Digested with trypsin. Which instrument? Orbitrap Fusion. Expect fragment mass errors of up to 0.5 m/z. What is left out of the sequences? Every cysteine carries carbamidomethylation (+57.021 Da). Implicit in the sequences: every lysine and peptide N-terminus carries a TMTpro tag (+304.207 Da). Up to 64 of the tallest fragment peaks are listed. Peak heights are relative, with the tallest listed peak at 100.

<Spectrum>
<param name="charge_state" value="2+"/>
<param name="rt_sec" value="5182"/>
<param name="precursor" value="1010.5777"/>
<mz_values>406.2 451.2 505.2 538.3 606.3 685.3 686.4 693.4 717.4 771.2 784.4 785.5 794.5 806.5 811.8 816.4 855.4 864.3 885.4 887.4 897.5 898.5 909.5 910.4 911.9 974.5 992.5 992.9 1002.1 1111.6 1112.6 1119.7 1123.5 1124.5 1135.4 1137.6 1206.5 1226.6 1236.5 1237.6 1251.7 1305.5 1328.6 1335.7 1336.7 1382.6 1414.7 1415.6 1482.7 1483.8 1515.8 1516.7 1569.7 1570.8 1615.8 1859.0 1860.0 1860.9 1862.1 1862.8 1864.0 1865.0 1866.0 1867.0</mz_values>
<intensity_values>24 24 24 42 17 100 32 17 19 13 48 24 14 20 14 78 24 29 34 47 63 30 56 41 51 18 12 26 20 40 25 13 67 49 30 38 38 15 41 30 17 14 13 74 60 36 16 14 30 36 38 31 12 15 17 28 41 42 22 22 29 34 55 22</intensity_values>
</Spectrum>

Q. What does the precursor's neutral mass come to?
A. Using (m/z − 1.00728) × 2, the mass is 2019.141 Da.

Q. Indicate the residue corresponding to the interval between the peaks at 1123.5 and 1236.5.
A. The residue matching the gap of 113.0 is leucine or isoleucine (L/I), residue mass 113.1.

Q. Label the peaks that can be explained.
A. y1 +K 451.2; y2 +S 538.3; y3 +F 685.3; y4 +V 784.4; y5 +I 897.5; y7 +VD 1111.6; y8 +D 1226.6; y10 +ST 1414.7; y11 +T 1515.8; b1 +T 406.2; b2 +V 505.2; b3 +T 606.3; b4 +S 693.4; b5 +T 794.5; b6 +D 909.5; b8 +VD 1123.5; b9 +I 1236.5; b10 +V 1335.7; b11 +F 1482.7; b12 +S 1569.7; y3 13C 686.4; y4 13C 785.5; y5 13C 898.5; b6 13C 910.4; y7 13C 1112.6; b8 13C 1124.5; b9 13C 1237.6; b10 13C 1336.7; y10 13C 1415.6; y11 13C 1516.7; b12 13C 1570.8

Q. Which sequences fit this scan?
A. TVTSTDVDIVFSK
Est. probability: 0.99

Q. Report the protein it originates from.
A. Tubulin polymerization promoting protein family member 2 (TPPP2, F7GL65), residues 44 to 56.

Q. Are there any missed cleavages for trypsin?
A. It has none.

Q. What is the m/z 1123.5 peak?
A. The ion b8 gives the peak at m/z 1123.5; it corresponds to the first 8 residues (TVTSTDVD), charge 1+.

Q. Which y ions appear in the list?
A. y1, y2, y3, y4, y5, y7, y8, y10 and y11.